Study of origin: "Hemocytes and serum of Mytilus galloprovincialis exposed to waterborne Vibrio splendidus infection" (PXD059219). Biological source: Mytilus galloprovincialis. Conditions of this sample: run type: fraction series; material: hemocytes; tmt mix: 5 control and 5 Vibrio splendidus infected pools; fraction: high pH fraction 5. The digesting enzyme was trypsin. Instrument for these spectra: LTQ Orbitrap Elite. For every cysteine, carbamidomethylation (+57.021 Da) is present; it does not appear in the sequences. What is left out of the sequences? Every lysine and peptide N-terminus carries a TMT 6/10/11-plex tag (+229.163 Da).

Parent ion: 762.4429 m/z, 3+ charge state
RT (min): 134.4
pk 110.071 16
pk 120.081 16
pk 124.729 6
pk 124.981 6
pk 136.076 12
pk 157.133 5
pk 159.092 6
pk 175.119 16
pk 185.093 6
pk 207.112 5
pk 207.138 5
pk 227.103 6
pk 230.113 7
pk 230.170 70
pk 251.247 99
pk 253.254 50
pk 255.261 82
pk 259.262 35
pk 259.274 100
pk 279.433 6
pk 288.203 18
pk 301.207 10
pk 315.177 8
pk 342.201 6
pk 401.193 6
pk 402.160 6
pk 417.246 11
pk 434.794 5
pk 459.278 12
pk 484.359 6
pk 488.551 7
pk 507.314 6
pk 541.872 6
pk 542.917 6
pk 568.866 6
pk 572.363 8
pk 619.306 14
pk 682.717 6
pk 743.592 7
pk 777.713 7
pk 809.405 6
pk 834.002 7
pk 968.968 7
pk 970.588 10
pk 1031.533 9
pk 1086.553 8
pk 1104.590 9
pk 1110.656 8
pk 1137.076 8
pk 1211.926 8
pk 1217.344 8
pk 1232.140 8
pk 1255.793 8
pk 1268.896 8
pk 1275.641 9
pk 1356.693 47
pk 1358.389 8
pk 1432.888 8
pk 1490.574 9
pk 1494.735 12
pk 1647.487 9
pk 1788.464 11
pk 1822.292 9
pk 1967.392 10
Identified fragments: y1 +R = 175.119 | y2 +I = 288.203 | y3 +E = 417.246 | y5 +SD = 619.306 | y9 = 1031.533 | y12 +PEV = 1356.693 | b1 +A = 301.207 | b3 +AS = 459.278 | b4 +L = 572.363 | b12^2+ = 834.002 | whole tag = 230.170
Ranking:
1) AASLKPEVALLDSDEIR	secure
Formula: C95[13C]8H175N23[15N]2O32; Bond coverage: 9 of 16; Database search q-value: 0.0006; Species: Mytilus galloprovincialis; Measured neutral mass: 2284.307 Da; Residues whose order the peaks leave open: A2-S3, P6-V8, A9-D12, S13-D14